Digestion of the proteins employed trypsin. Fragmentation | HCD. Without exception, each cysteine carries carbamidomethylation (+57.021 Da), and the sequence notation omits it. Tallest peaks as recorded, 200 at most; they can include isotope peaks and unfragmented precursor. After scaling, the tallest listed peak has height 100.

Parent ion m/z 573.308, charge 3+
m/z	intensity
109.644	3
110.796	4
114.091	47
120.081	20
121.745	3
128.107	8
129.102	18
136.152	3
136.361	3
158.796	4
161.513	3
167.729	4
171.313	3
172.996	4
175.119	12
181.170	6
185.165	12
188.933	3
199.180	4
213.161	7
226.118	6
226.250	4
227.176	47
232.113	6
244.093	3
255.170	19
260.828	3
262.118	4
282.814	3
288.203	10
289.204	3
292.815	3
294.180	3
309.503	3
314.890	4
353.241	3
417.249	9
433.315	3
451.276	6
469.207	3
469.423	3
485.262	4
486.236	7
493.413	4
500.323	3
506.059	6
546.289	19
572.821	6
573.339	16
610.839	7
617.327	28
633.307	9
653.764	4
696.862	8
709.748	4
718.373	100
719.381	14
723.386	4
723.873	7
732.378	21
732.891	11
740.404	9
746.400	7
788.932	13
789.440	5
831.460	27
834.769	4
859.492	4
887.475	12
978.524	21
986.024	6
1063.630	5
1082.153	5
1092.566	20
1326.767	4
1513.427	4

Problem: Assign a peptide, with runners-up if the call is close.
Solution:
* (ac)-VLAGDKNFITAEELR (firm)

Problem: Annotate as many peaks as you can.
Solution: y1 = 175.119, y2 = 288.203, y3 = 417.249, y4 = 546.289, y5 = 617.327, y6 = 718.373, y7 = 831.460, y8 = 978.524, y9 = 1092.566, y10 2+ = 610.839, y12 2+ = 696.862, y13 2+ = 732.378, y14 2+ = 788.932, b2 = 255.170, b7 = 740.404, b8 = 887.475, y13-H2O 2+ = 723.386, y13-NH3 2+ = 723.873, a1 = 114.091, a2 = 227.176, AGD internal = 244.093, NF internal = 262.118, imm(F) = 120.081, y2 isotope = 289.204, y6 isotope = 719.381, y14 2+ isotope = 789.440

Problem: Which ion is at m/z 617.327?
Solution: m/z 617.327 represents y5, namely the last 5 residues (AEELR), charge 1+.